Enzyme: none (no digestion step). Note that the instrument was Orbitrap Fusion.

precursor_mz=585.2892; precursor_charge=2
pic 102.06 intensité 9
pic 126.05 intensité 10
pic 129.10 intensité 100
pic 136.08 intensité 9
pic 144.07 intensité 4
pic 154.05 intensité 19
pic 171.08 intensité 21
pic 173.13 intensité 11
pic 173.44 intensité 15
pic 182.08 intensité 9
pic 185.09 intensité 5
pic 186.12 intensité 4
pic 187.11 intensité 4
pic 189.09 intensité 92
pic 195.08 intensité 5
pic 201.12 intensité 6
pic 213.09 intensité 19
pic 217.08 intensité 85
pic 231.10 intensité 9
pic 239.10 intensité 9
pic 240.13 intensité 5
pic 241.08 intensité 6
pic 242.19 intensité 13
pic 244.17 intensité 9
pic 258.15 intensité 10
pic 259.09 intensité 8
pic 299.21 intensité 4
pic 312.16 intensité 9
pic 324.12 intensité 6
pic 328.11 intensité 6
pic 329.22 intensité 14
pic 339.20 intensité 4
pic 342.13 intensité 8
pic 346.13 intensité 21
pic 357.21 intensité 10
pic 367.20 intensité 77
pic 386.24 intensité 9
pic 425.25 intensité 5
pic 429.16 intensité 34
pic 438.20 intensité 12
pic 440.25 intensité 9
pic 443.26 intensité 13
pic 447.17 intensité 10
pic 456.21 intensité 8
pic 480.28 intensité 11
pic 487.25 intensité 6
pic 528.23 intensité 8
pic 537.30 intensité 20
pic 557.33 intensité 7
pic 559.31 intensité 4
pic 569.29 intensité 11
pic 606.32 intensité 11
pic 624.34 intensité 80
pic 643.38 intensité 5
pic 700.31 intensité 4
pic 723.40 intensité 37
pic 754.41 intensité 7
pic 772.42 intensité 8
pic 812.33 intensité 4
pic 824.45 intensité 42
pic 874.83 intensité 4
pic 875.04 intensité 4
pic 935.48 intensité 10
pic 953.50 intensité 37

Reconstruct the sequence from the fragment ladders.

Taking the precursor at m/z 585.2892 with its charge of 2+, we get a neutral mass of 1168.564 Da.

y series, read from the C-terminus, beginning at water plus a proton (19.018):
y1 182.08: +163.06 = Y
y2 239.10: +57.02 = G
y3 367.20: +128.10 = K
y4 480.28: +113.08 = L/I
y5 537.30: +57.02 = G
y6 624.34: +87.04 = S
y7 723.40: +99.06 = V
y8 824.45: +101.05 = T
y9 953.50: +129.05 = E
Delta (MH+ - last y): 216.07 = a mass that would fit D + T, or E + S

Here is the b series, read from the N-terminus and starting from a proton (1.007):
b2 217.08: +216.07 = a mass that would fit D + T, or E + S
b3 346.13: +129.05 = E
b4 447.17: +101.04 = T

These singly charged ions give only part of the sequence: [216.07 Da]ETVSGLKGY. L = Leu or Ile.

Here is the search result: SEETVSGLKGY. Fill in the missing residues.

SE weighs 216.075, for the gap of 216.07.
The whole peptide comes to 1168.561 Da, against 1168.564 measured.

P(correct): 0.99
What each peak is:
* 182.08 = y1
* 239.10 = y2
* 367.20 = y3
* 480.28 = y4
* 537.30 = y5
* 624.34 = y6
* 723.40 = y7
* 824.45 = y8
* 953.50 = y9
* 217.08 = b2
* 346.13 = b3
* 447.17 = b4
* 606.32 = y6-H2O
* 935.48 = y9-H2O
* 328.11 = b3-H2O
* 429.16 = b4-H2O
* 528.23 = b5-H2O
* 189.09 = a2
* 173.13 = int. TV-CO
* 186.12 = int. KG
* 187.11 = int. VS
* 201.12 = int. TV
* 213.09 = int. ET-H2O
* 231.10 = int. ET
* 240.13 = int. SGL-H2O
* 241.08 = int. EE-H2O
* 242.19 = int. LK
* 258.15 = int. SGL
* 259.09 = int. EE
* 299.21 = int. GLK
* 357.21 = int. VSGL
* 386.24 = int. SGLK
* 102.06 = imm. E
* 136.08 = imm. Y